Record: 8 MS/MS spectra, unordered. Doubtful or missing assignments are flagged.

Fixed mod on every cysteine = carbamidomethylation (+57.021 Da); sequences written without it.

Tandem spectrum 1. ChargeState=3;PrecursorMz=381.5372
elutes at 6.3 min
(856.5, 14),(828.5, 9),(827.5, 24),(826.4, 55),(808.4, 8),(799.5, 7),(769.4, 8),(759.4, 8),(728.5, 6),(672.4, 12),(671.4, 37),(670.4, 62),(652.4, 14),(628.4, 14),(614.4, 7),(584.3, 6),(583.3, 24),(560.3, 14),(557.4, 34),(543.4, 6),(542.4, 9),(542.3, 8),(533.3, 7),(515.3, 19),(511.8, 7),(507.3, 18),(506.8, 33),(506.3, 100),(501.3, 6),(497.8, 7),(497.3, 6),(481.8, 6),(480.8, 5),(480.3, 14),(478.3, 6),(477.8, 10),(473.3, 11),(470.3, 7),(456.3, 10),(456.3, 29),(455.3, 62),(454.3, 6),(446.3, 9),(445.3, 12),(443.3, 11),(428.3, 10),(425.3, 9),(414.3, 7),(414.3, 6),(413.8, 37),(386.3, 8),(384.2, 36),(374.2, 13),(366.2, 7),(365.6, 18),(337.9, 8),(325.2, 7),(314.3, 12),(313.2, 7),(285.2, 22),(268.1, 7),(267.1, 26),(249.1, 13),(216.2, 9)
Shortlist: {"MGKGVSKAVEH": "99%"}
Ions assigned:
y2-H2O+: 267.1
y2+: 285.2
y3-H2O+: 366.2
b4+: 374.2
y3+: 384.2
y8++: 413.8
y4+: 455.3
b5+: 473.3
y9++: 477.8
y10-H2O++: 497.3
y10++: 506.3
b6-H2O+: 542.3
b6+: 560.3
y5+: 583.3
y5+ 13C: 584.3
y6-H2O+: 652.4
y6+: 670.4
b8+: 759.4
y7+: 769.4
y8-H2O+: 808.4
y8+: 826.4
y8+ 13C: 827.5

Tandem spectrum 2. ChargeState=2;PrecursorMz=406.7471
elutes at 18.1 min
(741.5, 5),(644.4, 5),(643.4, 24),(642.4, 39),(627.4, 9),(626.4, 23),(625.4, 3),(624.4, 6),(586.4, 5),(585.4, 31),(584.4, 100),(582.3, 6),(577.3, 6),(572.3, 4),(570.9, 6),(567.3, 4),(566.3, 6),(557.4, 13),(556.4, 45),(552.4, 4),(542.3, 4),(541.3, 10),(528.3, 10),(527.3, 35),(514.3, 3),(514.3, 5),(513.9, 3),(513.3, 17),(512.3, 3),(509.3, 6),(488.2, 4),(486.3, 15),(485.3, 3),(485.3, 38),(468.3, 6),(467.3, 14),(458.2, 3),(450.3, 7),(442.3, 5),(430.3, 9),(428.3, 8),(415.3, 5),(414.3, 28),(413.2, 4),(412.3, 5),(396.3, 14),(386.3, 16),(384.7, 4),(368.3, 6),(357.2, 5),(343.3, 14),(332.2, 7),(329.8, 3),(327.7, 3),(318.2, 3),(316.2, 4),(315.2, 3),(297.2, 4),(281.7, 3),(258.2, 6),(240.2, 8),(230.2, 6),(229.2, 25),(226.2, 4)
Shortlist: {"AVEKGVPL": "99%"}
Ions assigned:
y2+: 229.2
b4+: 428.3
b5-H2O+: 467.3
b5+: 485.3
y5+: 513.3
b6-H2O+: 566.3
b6+: 584.4
b6+ 13C: 585.4
y6-H2O+: 624.4
y6+: 642.4
y7+: 741.5

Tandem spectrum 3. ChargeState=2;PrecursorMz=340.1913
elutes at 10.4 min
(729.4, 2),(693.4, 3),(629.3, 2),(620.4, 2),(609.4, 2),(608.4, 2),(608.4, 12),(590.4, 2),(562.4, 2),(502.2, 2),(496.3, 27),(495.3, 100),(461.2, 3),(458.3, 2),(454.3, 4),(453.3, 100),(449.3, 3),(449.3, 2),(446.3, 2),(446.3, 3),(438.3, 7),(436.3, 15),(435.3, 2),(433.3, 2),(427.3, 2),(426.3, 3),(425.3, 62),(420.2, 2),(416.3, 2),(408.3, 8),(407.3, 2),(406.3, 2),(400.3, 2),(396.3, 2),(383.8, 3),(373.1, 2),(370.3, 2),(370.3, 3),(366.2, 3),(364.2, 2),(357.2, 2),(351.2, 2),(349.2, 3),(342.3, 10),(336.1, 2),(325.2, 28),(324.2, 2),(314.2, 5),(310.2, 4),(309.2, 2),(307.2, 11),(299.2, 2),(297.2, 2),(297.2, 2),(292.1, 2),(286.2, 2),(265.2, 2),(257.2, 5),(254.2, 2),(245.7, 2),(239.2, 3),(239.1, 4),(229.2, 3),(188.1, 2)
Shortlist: {"AIGKAGY": "55%", "AIGKGSF": "40%"}
More than one peptide fits the precursor and some of the fragments.
Ions assigned (first sequence):
y2+: 239.1
y3-H2O+: 292.1
y3+: 310.2
a4+: 342.3
b4+: 370.3
y4-H2O+: 420.2
y4+: 438.3
y5+: 495.3
y5+ 13C: 496.3
y6+: 608.4

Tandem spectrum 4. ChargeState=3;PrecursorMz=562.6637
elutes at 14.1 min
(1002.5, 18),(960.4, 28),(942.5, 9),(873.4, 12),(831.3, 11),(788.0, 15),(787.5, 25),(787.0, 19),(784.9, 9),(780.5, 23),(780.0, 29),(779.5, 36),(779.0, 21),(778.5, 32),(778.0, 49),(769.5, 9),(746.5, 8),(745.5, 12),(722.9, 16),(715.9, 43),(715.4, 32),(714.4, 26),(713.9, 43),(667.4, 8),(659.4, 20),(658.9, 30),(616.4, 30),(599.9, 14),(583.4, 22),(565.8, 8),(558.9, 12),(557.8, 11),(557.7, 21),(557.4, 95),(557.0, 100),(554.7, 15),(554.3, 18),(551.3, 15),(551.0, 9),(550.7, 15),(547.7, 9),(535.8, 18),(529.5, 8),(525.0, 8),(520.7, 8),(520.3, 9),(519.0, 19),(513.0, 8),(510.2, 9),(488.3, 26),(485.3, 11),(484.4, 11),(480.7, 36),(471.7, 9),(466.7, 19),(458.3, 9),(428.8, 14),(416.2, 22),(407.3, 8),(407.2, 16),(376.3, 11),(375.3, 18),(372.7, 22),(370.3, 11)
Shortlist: {"KKLNVTEQEKIDKL": "99%"}
Ions assigned:
b3+: 370.3
y3+: 375.3
b7++: 407.2
b4+: 484.4
y4+: 488.3
b9++: 535.8
p-H2O+++: 557.0
b5+: 583.4
b10++: 599.9
y5+: 616.4
y11++: 658.9
b6-NH3+: 667.4
b12++: 713.9
y12++: 715.4
y6+: 745.5
b13++: 778.0
y13++: 779.5
y7+: 873.4
y8+: 1002.5

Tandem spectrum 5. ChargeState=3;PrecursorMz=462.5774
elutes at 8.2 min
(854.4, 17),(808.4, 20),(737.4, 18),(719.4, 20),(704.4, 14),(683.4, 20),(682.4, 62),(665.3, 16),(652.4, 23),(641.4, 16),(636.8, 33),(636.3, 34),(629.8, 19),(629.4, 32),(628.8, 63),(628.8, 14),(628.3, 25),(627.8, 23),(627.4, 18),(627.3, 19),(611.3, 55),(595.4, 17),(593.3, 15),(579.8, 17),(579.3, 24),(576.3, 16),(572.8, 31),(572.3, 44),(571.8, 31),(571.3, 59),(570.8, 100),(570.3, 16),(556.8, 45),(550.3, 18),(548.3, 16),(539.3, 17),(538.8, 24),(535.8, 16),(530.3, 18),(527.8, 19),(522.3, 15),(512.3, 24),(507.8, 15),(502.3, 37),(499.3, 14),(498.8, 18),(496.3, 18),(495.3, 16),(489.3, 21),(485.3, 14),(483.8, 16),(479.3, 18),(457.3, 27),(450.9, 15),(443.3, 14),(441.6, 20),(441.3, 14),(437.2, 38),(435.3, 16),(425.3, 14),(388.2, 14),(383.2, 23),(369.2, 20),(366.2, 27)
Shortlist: {"M[Oxidation]GKGVSKAVEHIN": "99%"}
Ions assigned:
y3-NH3+: 366.2
y3+: 383.2
b8++: 388.2
b5+: 489.3
y4-NH3+: 495.3
y9++: 498.8
b10++: 502.3
y4+: 512.3
b11++: 570.8
b6+: 576.3
y5-H2O+: 593.3
y5+: 611.3
b12++: 627.4
y6+: 682.4
y6+ 13C: 683.4
b7+: 704.4

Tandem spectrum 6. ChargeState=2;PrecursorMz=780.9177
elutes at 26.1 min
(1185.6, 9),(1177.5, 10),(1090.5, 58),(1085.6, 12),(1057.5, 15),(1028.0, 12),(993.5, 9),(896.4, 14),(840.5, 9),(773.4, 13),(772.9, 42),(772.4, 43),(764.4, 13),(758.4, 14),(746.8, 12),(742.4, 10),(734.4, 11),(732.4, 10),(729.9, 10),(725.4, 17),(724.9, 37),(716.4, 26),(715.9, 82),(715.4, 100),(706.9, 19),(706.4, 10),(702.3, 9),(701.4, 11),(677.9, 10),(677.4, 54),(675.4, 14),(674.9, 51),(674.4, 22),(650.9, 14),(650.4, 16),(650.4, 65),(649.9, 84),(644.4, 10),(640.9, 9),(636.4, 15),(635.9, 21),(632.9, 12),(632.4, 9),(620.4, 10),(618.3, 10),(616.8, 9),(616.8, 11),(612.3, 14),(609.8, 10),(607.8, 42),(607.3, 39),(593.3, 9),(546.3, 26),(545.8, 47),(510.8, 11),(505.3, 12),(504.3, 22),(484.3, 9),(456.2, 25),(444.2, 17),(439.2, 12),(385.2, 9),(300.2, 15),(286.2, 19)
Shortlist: {"NVTEQEKIDKLMI": "99%"}
Ions assigned:
b4+: 444.2
y4+: 504.3
b11++: 649.9
y11++: 674.4
b6+: 701.4
y6+: 732.4
b9+: 1057.5
b10+: 1185.6

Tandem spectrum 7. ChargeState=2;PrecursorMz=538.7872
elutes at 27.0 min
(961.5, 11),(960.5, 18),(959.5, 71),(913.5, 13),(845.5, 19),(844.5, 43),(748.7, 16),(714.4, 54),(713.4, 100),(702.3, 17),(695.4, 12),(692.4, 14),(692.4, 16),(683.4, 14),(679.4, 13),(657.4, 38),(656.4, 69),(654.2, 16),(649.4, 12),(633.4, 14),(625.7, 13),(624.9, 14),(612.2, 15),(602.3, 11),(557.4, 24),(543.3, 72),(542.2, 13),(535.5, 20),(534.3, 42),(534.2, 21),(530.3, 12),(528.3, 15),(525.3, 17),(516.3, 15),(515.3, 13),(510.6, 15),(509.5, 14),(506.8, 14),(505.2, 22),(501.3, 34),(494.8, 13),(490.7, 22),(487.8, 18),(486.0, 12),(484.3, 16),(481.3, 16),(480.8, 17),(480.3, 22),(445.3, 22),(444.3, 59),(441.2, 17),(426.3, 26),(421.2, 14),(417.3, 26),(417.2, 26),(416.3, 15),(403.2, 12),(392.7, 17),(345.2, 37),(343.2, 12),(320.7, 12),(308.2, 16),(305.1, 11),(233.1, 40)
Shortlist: {"TDKVVIGMDV": "99%"}
Ions assigned:
y2+: 233.1
b3+: 345.2
y4-H2O+: 403.2
a4+: 416.3
y4+: 421.2
b4-H2O+: 426.3
b4+: 444.3
b4+ 13C: 445.3
b5-H2O+: 525.3
y5+: 534.3
b5+: 543.3
y6+: 633.4
b6+: 656.4
b6+ 13C: 657.4
b7-H2O+: 695.4
b7+: 713.4
b7+ 13C: 714.4
b8+: 844.5
b8+ 13C: 845.5
b9+: 959.5
b9+ 13C: 960.5

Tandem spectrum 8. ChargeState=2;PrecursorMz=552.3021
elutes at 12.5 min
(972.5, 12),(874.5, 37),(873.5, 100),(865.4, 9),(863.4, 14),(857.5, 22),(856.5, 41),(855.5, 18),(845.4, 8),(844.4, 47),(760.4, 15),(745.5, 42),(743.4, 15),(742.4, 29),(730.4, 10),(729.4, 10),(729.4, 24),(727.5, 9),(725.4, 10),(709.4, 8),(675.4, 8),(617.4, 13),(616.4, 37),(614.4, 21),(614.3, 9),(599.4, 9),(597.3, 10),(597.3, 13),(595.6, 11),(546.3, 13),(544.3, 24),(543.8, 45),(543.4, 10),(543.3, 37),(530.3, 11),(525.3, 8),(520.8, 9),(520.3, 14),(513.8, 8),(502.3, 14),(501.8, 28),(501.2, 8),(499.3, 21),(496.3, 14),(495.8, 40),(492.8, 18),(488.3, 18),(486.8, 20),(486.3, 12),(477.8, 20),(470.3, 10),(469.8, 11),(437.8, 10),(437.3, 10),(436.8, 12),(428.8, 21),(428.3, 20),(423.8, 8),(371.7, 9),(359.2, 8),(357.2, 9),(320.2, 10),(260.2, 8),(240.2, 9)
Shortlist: {"TEQEKIDKL": "99%"}
Ions assigned:
y2+: 260.2
y3-H2O+: 357.2
b3+: 359.2
y7++: 437.3
y4+: 488.3
y8++: 501.8
p-H2O++: 543.3
y5+: 616.4
y5+ 13C: 617.4
y6-H2O+: 727.5
b6+: 729.4
y6+: 745.5
b7+: 844.4
b7+ 13C: 845.4
y7-H2O+: 855.5
y7-NH3+: 856.5
y7-NH3+ 13C: 857.5
y7+: 873.5
y7+ 13C: 874.5
b8+: 972.5

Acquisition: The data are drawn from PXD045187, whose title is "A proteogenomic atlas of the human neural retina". The analysed material came from Homo sapiens. Sample details: material: neural retina; clinical group: healthy (no visual impairment). Proteins were digested with chymotrypsin. Measurements were performed with timsTOF Pro 2 as the instrument. The fragment scans are low resolution (about ±0.5 m/z).